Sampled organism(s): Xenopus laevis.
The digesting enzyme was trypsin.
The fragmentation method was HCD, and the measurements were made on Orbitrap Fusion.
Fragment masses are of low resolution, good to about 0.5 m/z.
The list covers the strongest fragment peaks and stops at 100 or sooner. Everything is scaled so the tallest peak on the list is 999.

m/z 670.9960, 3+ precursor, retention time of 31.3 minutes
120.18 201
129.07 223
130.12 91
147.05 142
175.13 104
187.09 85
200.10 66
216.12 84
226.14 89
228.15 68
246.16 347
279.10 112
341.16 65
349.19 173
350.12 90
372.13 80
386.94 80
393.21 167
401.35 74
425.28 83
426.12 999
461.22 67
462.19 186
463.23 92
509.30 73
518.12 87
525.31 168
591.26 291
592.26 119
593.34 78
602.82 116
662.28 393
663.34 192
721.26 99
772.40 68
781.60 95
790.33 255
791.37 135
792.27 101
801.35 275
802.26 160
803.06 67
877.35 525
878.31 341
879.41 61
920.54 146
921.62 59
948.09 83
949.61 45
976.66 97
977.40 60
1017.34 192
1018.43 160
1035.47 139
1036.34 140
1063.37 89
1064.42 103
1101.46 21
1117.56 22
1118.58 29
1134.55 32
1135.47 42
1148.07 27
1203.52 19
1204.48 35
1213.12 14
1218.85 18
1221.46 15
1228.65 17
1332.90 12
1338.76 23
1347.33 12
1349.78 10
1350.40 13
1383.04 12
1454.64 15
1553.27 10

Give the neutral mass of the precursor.
It is 2009.966 Da, since (m/z − 1.00728) × 3 gives that value.

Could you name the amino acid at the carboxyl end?
Arginine (R).

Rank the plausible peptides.
1. KATAAENDFSVSQAELSSR, confident, 99%

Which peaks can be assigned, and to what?
426.12 -> b5-NH3, 877.35 -> y8, 662.28 -> y6, 878.31 -> y8 isotope, 591.26 -> y5, 801.35 -> b8, 790.33 -> y7, 120.18 -> imm F, 462.19 -> y4, 349.19 -> y3, 802.26 -> b8 isotope, 1035.47 -> b10, 791.37 -> y7 isotope, 592.26 -> y5 isotope, 175.13 -> y1, 1063.37 -> y10, 518.12 -> b10++, 187.09 -> b4++, 425.28 -> b5-H2O, 372.13 -> b4, 401.35 -> b8++, 509.30 -> b10-H2O++, 772.40 -> y7-H2O, 200.10 -> b2, 1204.48 -> b12-NH3, 1134.55 -> b11, 1117.56 -> b11-NH3, 1221.46 -> b12

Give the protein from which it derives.
ATP-binding cassette sub-family F member 1 (abcf1.L, Q66J73), residues 317 to 335; it is shared, with other genes numbering 1.

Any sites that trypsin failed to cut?
The count is 1, after K1.

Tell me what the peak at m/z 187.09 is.
m/z 187.09: b4++, the first 4 residues (KATA), charge 2+.